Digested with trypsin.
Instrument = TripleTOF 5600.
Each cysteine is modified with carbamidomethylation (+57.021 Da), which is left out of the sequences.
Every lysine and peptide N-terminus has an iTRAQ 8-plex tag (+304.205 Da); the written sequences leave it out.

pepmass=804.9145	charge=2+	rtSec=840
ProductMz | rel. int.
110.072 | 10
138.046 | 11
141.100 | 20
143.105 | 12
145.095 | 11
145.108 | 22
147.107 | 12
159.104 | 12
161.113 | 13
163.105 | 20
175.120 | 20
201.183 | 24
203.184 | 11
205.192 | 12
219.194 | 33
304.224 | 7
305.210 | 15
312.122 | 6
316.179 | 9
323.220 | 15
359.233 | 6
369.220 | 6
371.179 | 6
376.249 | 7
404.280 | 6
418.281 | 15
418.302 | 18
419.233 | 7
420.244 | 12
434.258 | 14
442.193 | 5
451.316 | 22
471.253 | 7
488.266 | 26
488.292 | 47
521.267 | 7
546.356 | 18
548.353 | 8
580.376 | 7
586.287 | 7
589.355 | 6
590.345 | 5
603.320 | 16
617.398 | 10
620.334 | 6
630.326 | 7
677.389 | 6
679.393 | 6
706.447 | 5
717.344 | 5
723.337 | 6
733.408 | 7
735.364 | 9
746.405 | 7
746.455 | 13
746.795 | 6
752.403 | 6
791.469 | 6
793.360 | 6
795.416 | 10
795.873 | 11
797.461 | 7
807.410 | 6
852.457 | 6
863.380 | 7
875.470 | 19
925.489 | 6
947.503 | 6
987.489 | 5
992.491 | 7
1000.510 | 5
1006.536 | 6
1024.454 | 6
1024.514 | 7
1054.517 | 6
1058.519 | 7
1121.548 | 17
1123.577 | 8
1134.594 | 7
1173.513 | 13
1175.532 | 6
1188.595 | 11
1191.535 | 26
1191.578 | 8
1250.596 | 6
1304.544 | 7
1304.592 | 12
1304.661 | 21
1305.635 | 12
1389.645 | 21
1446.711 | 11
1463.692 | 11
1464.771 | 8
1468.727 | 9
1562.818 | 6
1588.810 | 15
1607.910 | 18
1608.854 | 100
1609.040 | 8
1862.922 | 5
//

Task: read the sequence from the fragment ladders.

With a charge of 2+, the precursor at m/z 804.9145 amounts to 1607.814 Da as a neutral molecule.

Take water plus a proton (19.018) as the start and read the y series from the C-terminus:
y1 175.120: +156.102 = R
y3 359.233: +184.113 = perhaps A + L/I (order unknown)
y4 488.292: +129.059 = E
y5 603.320: +115.028 = a mass that would fit D
y? 1191.535: +588.215 = an unread stretch
Mass difference, last y ion to MH+: 417.29 = L/I with the terminal +304.21

From a start of one proton (1.007), the b ions read from the N-terminal end:
b1 418.302: +417.295 = L/I with the terminal +304.21
b2 546.356: +128.054 = Q
b3 617.398: +71.042 = A
b5 875.470: +258.072 = a mass that would fit E + E
b7 1121.548: +246.078 = perhaps D + M (order unknown)
b8 1250.596: +129.048 = E
From: last b ion; to: whole peptide (MH+ - H2O); difference: 340.22 = an unread stretch

From b 875.470, y 603.320 and the neutral mass: 131.04 = M

So far the sequence reads LQA{258.072}M{115.028}E{184.113}R, with masses in place of the unread parts. L = Leu or Ile.

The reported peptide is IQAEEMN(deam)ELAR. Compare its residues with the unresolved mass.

- EE: calculated 258.085, observed 258.072
- N(deam): calculated 115.027, observed 115.028
- LA: calculated 184.121, observed 184.113
Its calculated mass is 1607.813 Da, and the precursor gives 1607.814.

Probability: 0.99
Explained peaks: {"175.12": "y1", "359.23": "y3", "418.30": "b1", "471.25": "y4-NH3", "488.29": "y4", "546.36": "b2", "586.29": "y5-NH3", "603.32": "y5", "617.40": "b3", "863.38": "y7", "875.47": "b5", "1006.54": "b6", "1121.55": "b7", "1173.51": "y10-H2O", "1191.54": "y10", "1250.60": "b8"}